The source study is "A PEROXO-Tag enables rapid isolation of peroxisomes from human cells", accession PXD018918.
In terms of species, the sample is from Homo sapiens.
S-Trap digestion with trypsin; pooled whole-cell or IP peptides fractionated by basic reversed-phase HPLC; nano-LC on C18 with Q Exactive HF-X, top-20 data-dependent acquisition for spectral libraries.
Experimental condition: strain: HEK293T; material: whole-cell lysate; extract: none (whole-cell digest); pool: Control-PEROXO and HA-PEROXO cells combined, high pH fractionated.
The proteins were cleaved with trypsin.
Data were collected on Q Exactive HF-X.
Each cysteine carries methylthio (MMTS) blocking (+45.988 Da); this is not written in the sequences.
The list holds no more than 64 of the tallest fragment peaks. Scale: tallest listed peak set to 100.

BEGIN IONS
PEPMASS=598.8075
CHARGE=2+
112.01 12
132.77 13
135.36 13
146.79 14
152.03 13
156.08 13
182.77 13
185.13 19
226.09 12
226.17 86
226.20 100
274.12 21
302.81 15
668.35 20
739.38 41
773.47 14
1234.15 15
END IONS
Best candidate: IASWADLVNAH
Confidence: 90%
Chemical formula: C54H81N15O16
Calculated mass: 1195.5986 Da
Error: +1.6 ppm
Matched intensity: 22%
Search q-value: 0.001
Peptide ends: one end was not made by the enzyme
Stretches of unproven order: I1-A2, S3-W4, D6-A10
Fragment matches: [(739.38, "y7"), (668.35, "y6"), (185.13, "b2"), (156.08, "y1")]